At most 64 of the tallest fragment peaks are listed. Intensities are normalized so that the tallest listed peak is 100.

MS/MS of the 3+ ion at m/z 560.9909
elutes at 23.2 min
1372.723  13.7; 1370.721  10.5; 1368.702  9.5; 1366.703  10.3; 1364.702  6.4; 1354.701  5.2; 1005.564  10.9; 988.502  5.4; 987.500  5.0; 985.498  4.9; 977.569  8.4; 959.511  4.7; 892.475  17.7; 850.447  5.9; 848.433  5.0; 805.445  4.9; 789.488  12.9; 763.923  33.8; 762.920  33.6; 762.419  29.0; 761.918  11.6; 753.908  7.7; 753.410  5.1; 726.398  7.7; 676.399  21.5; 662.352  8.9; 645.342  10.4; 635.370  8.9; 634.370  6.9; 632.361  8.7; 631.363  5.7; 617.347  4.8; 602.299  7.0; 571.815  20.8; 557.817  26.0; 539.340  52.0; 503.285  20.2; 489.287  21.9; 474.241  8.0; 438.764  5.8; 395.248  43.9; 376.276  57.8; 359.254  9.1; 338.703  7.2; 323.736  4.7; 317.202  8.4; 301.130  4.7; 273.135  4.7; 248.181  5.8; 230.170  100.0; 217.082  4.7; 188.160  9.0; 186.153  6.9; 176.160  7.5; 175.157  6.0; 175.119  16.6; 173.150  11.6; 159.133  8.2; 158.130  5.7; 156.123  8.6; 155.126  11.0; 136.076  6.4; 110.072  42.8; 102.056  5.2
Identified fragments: 376.276 (y1 +K(tmt)), 539.340 (y2 +Y), 676.399 (y3 +H), 338.703 (y3(2+)), 805.445 (y4 +E), 892.475 (y5 +S), 317.202 (b1 +(tmt)-S), 789.488 (b3 +K(tmt)D), 395.248 (b3(2+)), 438.764 (b4(2+) +S), 1005.564 (b5 +E), 503.285 (b5(2+)), 571.815 (b6(2+) +H), 977.569 (a5), 102.056 (imm. E), 110.072 (imm. H), 136.076 (imm. Y), 230.170 (cleaved tag)
Possible peptides:
#1 (tmt)-SK(tmt)DSEHYK(tmt) (confidence 0.99)
Intensity explained: 49% | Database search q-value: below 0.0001

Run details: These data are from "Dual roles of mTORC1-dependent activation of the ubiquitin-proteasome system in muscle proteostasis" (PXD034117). The origin of the sample is Mus musculus. The sample: material: skeletal muscle. The proteins were cleaved with trypsin. The mass spectrometer used for acquisition was Q Exactive HF.